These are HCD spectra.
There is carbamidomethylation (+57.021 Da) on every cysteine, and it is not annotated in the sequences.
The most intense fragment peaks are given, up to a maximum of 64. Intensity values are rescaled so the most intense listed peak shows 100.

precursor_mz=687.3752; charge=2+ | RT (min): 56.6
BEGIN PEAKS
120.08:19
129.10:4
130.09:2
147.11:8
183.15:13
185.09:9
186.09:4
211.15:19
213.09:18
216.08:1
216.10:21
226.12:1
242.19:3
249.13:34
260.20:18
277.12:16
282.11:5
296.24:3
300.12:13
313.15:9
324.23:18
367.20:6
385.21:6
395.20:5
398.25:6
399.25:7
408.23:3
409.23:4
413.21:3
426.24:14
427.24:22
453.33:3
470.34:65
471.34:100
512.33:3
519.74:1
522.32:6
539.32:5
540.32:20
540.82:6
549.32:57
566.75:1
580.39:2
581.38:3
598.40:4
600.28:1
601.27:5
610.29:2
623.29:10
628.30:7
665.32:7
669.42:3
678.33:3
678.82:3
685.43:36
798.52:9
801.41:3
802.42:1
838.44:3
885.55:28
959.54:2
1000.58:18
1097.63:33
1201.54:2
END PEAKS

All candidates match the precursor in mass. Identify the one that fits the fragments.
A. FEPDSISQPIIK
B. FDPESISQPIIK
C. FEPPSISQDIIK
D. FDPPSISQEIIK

Choose A, FEPDSISQPIIK. Ion matches (b and y): 11 for A, 7 for B, 6 for C and 2 for D.

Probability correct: 99%
Matched peaks:
470.34 y(4)
549.32 y(10)++
685.43 y(6)
249.13 a(2)
1097.63 y(10)
885.55 y(8)
216.10 internal-SQ
120.08 Imm-F
211.15 internal-PI
324.23 internal-PII
260.20 y(2)
1000.58 y(9)
213.09 internal-PD
277.12 b(2)
426.24 internal-ISQP
183.15 internal-PI-CO
300.12 internal-PDS
798.52 y(7)
313.15 internal-SQP
185.09 internal-PD-CO
147.11 y(1)
628.30 internal-PDSISQ
282.11 internal-PDS-H2O
129.10 y(1)-H2O
598.40 y(5)
242.19 y(2)-H2O
581.38 y(5)-NH3
413.21 internal-PDSI
130.09 y(1)-NH3
226.12 internal-QP